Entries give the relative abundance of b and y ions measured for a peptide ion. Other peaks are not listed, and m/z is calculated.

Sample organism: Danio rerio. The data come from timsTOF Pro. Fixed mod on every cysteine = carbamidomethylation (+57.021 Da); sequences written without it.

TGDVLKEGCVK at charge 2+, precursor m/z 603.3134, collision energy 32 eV
246.181, 124 [y2]
274.103, 1000 [b3]
373.172, 607 [b4]
406.212, 223 [y3]
463.233, 227 [y4]
486.256, 331 [b5]
592.276, 698 [y5]
614.351, 62 [b6]
720.371, 417 [y6]
743.393, 190 [b7]
800.415, 99 [b8]
833.455, 673 [y7]
932.523, 78 [y8]
960.445, 141 [b9]
1047.550, 41 [y9]
1059.514, 50 [b10]
1104.572, 50 [y10]

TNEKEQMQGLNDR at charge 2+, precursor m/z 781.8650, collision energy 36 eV
216.098, 579 [b2]
290.146, 158 [y2]
345.140, 912 [b3]
404.189, 1000 [y3]
517.273, 474 [y4]
574.294, 772 [y5]
602.278, 842 [b5]
702.353, 175 [y6]
730.337, 386 [b6]
833.393, 737 [y7]
861.377, 351 [b7]
961.452, 246 [y8]
989.436, 438 [b8]
1090.495, 158 [y9]
1159.541, 158 [b10]
1218.590, 526 [y10]

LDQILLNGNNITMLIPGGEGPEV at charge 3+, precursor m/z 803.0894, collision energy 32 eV
357.177, 1000 [b3]
470.261, 902 [b4]
696.429, 585 [b6]
741.341, 244 [y8]
854.425, 219 [y9]

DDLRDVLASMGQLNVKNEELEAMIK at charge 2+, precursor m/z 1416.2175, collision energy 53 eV
231.061, 263 [b2]
260.197, 58 [y2]
391.237, 269 [y3]
462.274, 122 [y4]
500.246, 147 [b4]
615.273, 167 [b5]
704.401, 173 [y6]
714.342, 64 [b6]
827.426, 231 [b7]
1303.693, 135 [y11]
1417.736, 1000 [y12]
1627.811, 64 [b15]

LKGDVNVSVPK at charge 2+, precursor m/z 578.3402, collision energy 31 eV
242.186, 625 [b2]
244.166, 448 [y2]
299.208, 594 [b3]
343.234, 552 [y3]
414.235, 302 [b4]
430.266, 271 [y4]
513.303, 94 [b5]
529.334, 125 [y5]
627.346, 469 [b6]
643.377, 208 [y6]
726.414, 510 [b7]
742.446, 312 [y7]
813.446, 219 [b8]
857.473, 510 [y8]
912.515, 104 [b9]
914.494, 1000 [y9]

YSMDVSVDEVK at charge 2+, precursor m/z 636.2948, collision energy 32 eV
246.181, 303 [y2]
251.103, 230 [b2]
375.224, 151 [y3]
382.143, 92 [b3]
490.251, 599 [y4]
497.170, 388 [b4]
589.319, 447 [y5]
596.238, 132 [b5]
676.351, 1000 [y6]
683.271, 290 [b6]
775.420, 566 [y7]
890.447, 796 [y8]
1021.487, 454 [y9]
1108.519, 401 [y10]

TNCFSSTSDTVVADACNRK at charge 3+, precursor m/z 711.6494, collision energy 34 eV
216.098, 122 [b2]
303.214, 48 [y2]
324.666, 275 [y5++]
376.129, 302 [b3]
417.257, 63 [y3]
417.698, 571 [y7++]
467.232, 180 [y8++]
516.766, 625 [y9++]
523.197, 132 [b4]
567.290, 487 [y10++]
577.287, 349 [y4]
610.229, 228 [b5]
624.804, 122 [y11++]
648.325, 360 [y5]
668.320, 296 [y12++]
718.844, 206 [y13++]
762.360, 815 [y14++]
763.352, 757 [y6]
805.876, 1000 [y15++]
834.389, 688 [y7]
879.410, 587 [y16++]
933.457, 466 [y8]
959.425, 386 [y17++]
1000.368, 217 [b9]
1016.447, 180 [y18++]
1032.526, 190 [y9]
1101.415, 101 [b10]
1133.573, 143 [y10]
1248.600, 58 [y11]
1335.632, 122 [y12]

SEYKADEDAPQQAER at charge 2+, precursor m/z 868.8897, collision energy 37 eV
375.199, 500 [y3]
380.145, 371 [b3]
503.257, 771 [y4]
579.277, 729 [b5]
631.316, 1000 [y5]
694.304, 543 [b6]
728.369, 729 [y6]
799.406, 300 [y7]
914.433, 300 [y8]
938.374, 329 [b8]
1009.411, 271 [b9]
1158.502, 543 [y10]
1229.539, 143 [y11]

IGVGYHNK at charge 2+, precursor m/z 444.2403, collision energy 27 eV
261.156, 858 [y2]
270.181, 547 [b3]
327.203, 274 [b4]
398.215, 924 [y3]
561.278, 660 [y4]
618.299, 547 [y5]
627.325, 783 [b6]
717.368, 330 [y6]
741.368, 113 [b7]
774.389, 1000 [y7]

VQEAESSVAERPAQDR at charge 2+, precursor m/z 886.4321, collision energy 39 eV
357.177, 833 [b3]
418.204, 542 [y3]
586.294, 1000 [y5]
742.395, 500 [y6]
830.389, 833 [b8]

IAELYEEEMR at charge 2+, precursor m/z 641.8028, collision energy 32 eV
314.171, 157 [b3]
427.255, 461 [b4]
564.245, 124 [y4]
693.287, 281 [y5]
848.404, 281 [b7]
856.351, 1000 [y6]
969.435, 236 [y7]
1098.477, 382 [y8]
1169.514, 225 [y9]

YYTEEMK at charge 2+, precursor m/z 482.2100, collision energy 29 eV
278.153, 365 [y2]
407.196, 478 [y3]
536.238, 239 [y4]
557.224, 69 [b4]
637.286, 1000 [y5]
686.267, 333 [b5]
800.349, 377 [y6]
817.307, 57 [b6]